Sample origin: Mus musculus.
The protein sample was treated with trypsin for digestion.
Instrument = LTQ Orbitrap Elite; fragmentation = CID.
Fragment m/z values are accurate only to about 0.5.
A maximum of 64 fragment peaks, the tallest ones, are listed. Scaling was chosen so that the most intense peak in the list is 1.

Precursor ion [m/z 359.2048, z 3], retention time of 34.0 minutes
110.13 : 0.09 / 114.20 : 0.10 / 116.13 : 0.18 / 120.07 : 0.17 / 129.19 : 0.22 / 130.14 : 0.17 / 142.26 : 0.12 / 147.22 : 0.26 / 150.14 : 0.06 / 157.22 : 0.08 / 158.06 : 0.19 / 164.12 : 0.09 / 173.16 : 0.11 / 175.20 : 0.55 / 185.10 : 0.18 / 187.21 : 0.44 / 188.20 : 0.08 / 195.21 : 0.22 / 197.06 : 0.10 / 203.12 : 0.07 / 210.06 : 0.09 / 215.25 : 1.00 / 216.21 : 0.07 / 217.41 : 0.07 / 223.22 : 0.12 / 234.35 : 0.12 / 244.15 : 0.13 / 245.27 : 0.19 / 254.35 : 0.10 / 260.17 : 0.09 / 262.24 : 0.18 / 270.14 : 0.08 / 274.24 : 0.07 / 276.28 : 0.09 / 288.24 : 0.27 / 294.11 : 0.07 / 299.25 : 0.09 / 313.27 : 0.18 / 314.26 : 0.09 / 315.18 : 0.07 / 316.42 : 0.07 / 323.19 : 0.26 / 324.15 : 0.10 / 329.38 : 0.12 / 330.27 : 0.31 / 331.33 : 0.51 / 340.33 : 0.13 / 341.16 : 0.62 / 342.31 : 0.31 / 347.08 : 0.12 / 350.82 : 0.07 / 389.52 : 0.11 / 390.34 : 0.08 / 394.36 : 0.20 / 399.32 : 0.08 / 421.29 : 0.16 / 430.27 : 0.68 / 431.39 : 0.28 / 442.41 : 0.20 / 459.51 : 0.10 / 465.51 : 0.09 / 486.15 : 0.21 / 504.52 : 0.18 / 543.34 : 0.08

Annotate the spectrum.
129.19: y1-H2O
147.22: y1
244.15: b2
313.27: b3-H2O or y3-H2O
331.33: y3
430.27: b4
465.51: b9++ or y9-H2O++

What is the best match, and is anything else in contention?
KDSVDTVAIK (0.85)

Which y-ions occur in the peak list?
y1 and y3.

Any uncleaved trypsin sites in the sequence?
1, after K1.

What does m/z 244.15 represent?
The peak at m/z 244.15 comes from b2, that is, the first 2 residues (KD), charge 1+.